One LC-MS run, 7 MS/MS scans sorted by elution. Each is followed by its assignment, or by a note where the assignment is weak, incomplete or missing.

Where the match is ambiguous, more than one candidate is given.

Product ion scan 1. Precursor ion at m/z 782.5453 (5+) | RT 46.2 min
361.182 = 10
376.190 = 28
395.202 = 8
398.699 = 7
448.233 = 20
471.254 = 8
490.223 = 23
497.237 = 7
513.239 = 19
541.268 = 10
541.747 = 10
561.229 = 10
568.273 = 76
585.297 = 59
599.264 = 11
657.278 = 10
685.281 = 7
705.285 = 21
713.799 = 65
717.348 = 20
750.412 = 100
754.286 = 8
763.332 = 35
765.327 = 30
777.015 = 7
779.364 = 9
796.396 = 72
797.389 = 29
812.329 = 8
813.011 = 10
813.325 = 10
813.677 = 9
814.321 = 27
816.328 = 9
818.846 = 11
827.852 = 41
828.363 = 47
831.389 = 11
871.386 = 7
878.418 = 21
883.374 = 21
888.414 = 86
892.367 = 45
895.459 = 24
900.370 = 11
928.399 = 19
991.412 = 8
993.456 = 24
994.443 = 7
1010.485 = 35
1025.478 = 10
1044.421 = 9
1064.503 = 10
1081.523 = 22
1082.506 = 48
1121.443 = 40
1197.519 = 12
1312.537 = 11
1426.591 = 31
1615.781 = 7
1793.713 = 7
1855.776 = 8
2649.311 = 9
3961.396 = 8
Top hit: KLDNNPNVDAQEDQKDNNAEEVNDDGHGNQVEDAR isolated at M+2 [0.65]; KLDNNPNVDAQEDQKDN(+0.98)NAEEVNDDGHGNQVEDAR isolated at M+1 [0.15]; KLDNNPNVDAQEDQKDNN(+0.98)AEEVNDDGHGNQVEDAR isolated at M+1 [0.10]
Deamidation and a 13C precursor both add about 1 Da.
What each peak is (top candidate):
361.182	y(3)
398.699	b(7)²⁺
448.233	b(8)²⁺
471.254	b(4)
490.223	y(4)
497.237	b(9)-NH3²⁺
513.239	y(9)²⁺
541.268	b(10)²⁺
541.747	y(10)²⁺
568.273	b(5)-NH3
585.297	b(5)
599.264	y(11)²⁺
705.285	y(13)-NH3²⁺
713.799	y(13)²⁺
717.348	y(6)
763.332	y(14)²⁺
779.364	b(7)-NH3
796.396	b(7)
818.846	y(15)-H2O²⁺
827.852	y(15)²⁺
831.389	y(7)
871.386	y(8)-NH3
883.374	y(16)-H2O²⁺
888.414	y(8)
892.367	y(16)²⁺
895.459	b(8)
993.456	b(9)-NH3
1010.485	b(9)
1025.478	y(9)
1064.503	b(10)-NH3
1081.523	b(10)
1197.519	y(11)
1312.537	y(12)
1426.591	y(13)

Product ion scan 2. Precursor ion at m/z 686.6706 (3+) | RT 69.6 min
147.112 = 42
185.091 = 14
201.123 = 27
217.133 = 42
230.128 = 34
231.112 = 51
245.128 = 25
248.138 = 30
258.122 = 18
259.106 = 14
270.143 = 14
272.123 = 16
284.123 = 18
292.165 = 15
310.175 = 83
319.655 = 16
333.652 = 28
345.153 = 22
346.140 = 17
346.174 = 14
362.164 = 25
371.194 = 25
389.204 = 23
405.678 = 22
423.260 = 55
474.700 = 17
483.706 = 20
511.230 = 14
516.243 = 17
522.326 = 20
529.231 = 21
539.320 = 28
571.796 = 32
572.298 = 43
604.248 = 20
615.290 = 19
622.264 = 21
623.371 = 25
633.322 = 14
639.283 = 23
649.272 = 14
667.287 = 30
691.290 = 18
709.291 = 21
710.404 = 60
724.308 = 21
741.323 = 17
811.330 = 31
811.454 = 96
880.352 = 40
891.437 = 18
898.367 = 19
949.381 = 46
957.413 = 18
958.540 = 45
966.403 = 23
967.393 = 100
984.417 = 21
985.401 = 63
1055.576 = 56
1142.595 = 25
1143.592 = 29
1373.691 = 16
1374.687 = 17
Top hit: QFSPSHGSSSPFTSTVIYK isolated at M+1 [0.99]
What each peak is:
147.112	y(1)
185.091	internal-SP
201.123	internal-TV
217.133	internal-PF-CO
245.128	internal-PF
248.138	a(2)
258.122	b(2)-H2O
259.106	b(2)-NH3
272.123	internal-SPS
292.165	y(2)-H2O
310.175	y(2)
333.652	b(6)-H2O²⁺
345.153	b(3)-H2O
346.140	b(3)-NH3
346.174	internal-PFT
362.164	b(7)-H2O²⁺
389.204	internal-TSTV
405.678	b(8)-H2O²⁺
423.260	y(3)
522.326	y(4)
623.371	y(5)
633.322	internal-PFTSTV
667.287	b(6)-NH3
710.404	y(6)
724.308	b(7)-NH3
741.323	b(7)
811.330	b(8)-NH3
811.454	y(7)
891.437	y(17)²⁺
898.367	b(9)-NH3
984.417	b(10)-H2O
985.401	b(10)-NH3
1055.576	y(9)
1142.595	y(10)
1143.592	y(10) 13C
1373.691	y(13)
1374.687	y(13) 13C

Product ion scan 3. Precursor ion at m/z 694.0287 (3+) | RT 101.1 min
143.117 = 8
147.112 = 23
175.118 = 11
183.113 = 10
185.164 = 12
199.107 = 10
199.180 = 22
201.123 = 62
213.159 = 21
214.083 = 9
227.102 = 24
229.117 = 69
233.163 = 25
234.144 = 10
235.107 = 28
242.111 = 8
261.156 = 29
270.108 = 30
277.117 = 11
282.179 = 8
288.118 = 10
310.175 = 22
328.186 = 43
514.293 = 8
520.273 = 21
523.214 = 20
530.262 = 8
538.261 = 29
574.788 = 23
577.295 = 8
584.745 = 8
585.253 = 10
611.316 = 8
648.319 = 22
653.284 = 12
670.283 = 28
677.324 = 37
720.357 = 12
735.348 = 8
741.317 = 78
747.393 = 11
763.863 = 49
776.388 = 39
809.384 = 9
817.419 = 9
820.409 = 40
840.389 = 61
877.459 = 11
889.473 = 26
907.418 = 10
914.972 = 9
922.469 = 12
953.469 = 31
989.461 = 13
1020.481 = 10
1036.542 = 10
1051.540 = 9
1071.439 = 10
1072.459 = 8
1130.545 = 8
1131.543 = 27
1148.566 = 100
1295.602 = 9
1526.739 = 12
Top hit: EVVIIGSSFPEIRN(+0.98)GNGYK [0.90]; EVVIIGSSFPEIRNGN(+0.98)GYK [0.05]
The fragments leave the site open.
What each peak is (top candidate):
147.112	y(1)
185.164	internal-VI-CO
199.107	internal-PE-CO
201.123	a(2)
213.159	internal-VI
227.102	internal-PE
229.117	b(2)
235.107	internal-SF
310.175	y(2)
328.186	b(3)
538.261	y(5)
574.788	y(10)²⁺
611.316	internal-PEIRN(+0.98)
648.319	y(11)²⁺
653.284	y(6)
735.348	y(13)²⁺
763.863	y(14)²⁺
809.384	y(7)
820.409	y(15)²⁺
922.469	y(8)
1130.545	y(10)-H2O
1131.543	y(10)-NH3
1148.566	y(10)
1526.739	y(14)

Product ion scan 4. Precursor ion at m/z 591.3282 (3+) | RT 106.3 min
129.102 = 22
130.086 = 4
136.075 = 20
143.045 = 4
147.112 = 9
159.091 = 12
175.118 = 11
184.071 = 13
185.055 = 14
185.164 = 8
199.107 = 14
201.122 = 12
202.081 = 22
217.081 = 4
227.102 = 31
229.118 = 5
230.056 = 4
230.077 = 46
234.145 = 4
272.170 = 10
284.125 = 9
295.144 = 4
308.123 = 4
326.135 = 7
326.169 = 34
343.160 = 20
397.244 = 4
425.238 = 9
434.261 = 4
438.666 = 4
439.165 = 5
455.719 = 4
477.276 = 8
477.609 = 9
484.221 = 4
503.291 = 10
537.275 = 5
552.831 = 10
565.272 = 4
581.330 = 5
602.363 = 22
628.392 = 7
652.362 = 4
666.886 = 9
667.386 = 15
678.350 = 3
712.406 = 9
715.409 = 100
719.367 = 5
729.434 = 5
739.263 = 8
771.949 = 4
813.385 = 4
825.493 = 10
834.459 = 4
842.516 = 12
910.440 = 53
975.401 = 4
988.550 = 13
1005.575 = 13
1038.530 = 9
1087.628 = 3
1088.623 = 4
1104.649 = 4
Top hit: NDLPEVVYLTSIRPR [0.99]
What each peak is:
136.075	imm. Y
175.118	y(1)
199.107	internal-PE-CO
201.122	internal-SI
202.081	a(2)
227.102	internal-PE
229.118	internal-DL
230.077	b(2)
272.170	y(2)
326.135	b(3)-NH3
326.169	internal-DLP
343.160	b(3)
425.238	internal-PEVV
477.276	y(12)³⁺
477.609	y(12)³⁺ 13C
503.291	y(8)²⁺
552.831	y(9)²⁺
602.363	y(10)²⁺
628.392	y(5)
666.886	y(11)²⁺
712.406	y(6)-NH3
715.409	y(12)²⁺
729.434	y(6)
771.949	y(13)²⁺
825.493	y(7)-NH3
842.516	y(7)
988.550	y(8)-NH3
1005.575	y(8)
1087.628	y(9)-NH3
1088.623	y(9)-NH3 13C
1104.649	y(9)

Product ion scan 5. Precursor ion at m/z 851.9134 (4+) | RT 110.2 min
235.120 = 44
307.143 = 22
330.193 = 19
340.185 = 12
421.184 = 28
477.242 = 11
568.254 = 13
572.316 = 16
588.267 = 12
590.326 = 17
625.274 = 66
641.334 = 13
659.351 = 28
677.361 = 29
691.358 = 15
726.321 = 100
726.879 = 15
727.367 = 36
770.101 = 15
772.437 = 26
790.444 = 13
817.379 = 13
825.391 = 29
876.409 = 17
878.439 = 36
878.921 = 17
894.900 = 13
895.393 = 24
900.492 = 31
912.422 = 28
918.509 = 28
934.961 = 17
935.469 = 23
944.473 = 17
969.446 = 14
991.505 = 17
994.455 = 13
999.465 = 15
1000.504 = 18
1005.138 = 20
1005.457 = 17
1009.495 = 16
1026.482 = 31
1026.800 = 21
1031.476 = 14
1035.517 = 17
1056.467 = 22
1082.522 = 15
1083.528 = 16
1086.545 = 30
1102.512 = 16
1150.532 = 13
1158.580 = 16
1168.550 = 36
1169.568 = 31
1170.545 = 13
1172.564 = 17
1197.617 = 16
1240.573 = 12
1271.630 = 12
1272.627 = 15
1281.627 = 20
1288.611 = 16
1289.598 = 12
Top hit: LVIPGGIDTHTHMQLPFM(+15.99)GTHAVDDFYSGTK isolated at M+3 [0.50]; LVIPGGIDTHTHMQ(+0.98)LPFM(+15.99)GTHAVDDFYSGTK isolated at M+2 [0.05]
Deamidation and a 13C precursor both add about 1 Da.
What each peak is (top candidate):
817.379	y(7)
894.900	y(16)²⁺
1031.476	y(9)
1102.512	y(10)

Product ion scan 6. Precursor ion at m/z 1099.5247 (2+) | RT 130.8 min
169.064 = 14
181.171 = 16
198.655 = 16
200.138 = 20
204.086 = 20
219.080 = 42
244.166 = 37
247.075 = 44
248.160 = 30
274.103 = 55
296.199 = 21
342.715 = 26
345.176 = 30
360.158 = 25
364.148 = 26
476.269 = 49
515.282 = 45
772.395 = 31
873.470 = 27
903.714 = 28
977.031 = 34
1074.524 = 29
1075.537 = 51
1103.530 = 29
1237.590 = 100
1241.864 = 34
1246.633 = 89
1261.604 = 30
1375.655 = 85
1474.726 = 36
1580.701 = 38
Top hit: DMLSEFVEGSTQTGTVAEAPK isolated at M+1 [0.90]
What each peak is:
219.080	a(2)
244.166	y(2)
247.075	b(2)
274.103	internal-EGS
360.158	b(3)
364.148	internal-SEF
515.282	y(5)
873.470	y(9)
1246.633	y(13)
1375.655	y(14)
1474.726	y(15)

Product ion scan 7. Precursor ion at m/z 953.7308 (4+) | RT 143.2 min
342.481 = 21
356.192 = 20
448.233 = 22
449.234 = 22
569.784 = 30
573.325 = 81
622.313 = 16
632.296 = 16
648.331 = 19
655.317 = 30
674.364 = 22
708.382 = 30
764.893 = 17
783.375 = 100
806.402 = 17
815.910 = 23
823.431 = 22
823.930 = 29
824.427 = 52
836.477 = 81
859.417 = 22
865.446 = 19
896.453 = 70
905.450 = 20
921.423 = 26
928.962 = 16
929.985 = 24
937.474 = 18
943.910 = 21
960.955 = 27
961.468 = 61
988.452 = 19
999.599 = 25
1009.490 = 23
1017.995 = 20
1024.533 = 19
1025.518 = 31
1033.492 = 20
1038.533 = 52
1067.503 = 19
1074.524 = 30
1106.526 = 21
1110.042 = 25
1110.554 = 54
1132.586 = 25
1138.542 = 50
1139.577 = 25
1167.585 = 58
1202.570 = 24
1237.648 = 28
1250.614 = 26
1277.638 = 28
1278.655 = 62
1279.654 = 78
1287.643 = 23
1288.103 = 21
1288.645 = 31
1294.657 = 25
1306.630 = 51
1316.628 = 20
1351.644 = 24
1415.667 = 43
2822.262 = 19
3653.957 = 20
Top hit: FQEHLQLQNVGINAANIGFSTLTM(+15.99)ESDKFIC(+57.02)IR isolated at M+1 [0.98]
What each peak is:
356.192	internal-LQN
448.233	y(3)
569.784	b(9)²⁺
655.317	b(5)
708.382	y(5)
764.893	y(12)²⁺
783.375	b(6)
806.402	y(13)-H2O²⁺
823.431	b(15)-H2O²⁺
823.930	b(15)-NH3²⁺
824.427	b(15)-NH3²⁺ 13C
836.477	y(6)
896.453	b(7)
928.962	y(16)-CH4SO²⁺
937.474	b(17)-NH3²⁺
960.955	y(16)²⁺
1024.533	b(8)
1038.533	y(8)
1074.524	y(18)²⁺
1110.042	y(19)²⁺
1138.542	b(9)
1167.585	y(9)
1202.570	y(21)²⁺
1237.648	b(10)
1250.614	y(22)-NH3²⁺
1277.638	b(11)-NH3
1278.655	y(23)-H2O²⁺
1287.643	y(23)²⁺
1294.657	b(11)
1415.667	y(11)

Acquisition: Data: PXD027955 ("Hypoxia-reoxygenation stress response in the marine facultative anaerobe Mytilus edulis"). Sample species: Mytilus edulis. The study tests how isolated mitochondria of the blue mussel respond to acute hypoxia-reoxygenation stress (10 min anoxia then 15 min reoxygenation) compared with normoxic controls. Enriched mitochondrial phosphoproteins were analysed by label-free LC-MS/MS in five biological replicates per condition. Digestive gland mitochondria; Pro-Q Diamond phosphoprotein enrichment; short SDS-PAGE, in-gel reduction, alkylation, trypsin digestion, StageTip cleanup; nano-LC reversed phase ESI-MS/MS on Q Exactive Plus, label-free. Sample conditions: material: digestive gland mitochondria; extract: phosphoprotein enrichment; treatment: hypoxia-reoxygenation (10 min anoxia, 15 min reoxygenation). The sample was digested using trypsin.